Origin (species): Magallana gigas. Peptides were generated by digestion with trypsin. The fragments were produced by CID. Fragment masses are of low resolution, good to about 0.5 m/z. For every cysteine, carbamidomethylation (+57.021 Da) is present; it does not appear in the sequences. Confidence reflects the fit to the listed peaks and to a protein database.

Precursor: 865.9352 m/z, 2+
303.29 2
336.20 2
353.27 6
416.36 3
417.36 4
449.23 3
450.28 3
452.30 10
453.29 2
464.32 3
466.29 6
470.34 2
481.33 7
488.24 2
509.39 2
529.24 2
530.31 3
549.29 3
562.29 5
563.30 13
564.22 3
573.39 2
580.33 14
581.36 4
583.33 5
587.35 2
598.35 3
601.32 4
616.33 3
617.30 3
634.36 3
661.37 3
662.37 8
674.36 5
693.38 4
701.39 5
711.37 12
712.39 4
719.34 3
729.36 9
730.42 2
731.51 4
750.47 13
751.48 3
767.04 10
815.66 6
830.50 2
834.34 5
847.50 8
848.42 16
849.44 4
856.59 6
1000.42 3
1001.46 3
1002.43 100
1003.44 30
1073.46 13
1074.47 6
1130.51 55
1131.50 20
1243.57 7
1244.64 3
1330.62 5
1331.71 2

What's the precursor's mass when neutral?
The neutral mass is 1729.856 Da, from (m/z − 1.00728) × 2.

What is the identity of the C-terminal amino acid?
Arginine (R)

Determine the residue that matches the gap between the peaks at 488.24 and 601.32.
A difference of 113.08 is observed; it matches leucine or isoleucine (L/I), residue mass 113.08.

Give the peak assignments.
416.36 [y4]; 470.34 [b5-H2O]; 488.24 [b5]; 530.31 [y5]; 573.39 [a6]; 583.33 [b6-H2O]; 601.32 [b6]; 617.30 [y6]; 674.36 [y7]; 701.39 [a8]; 711.37 [b8-H2O]; 712.39 [b8-H2O M+1]; 729.36 [b8]; 730.42 [b8 M+1]; 834.34 [y8]; 1002.43 [y10]; 1003.44 [y10 M+1]; 1073.46 [y11]; 1074.47 [y11 M+1]; 1130.51 [y12]; 1131.50 [y12 M+1]; 1243.57 [y13]; 1244.64 [y13 M+1]; 1330.62 [y14]; 1331.71 [y14 M+1]

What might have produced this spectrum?
LGVMSIGAPACGSNAAVR (0.99)

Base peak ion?
Assignment for m/z 1002.43: y10, i.e. the last 10 residues (PACGSNAAVR), charge 1+.

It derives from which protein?
ATP-dependent 6-phosphofructokinase (A0A8W8NW87), residues 447 to 464 (not unique: other genes encoding it, 2).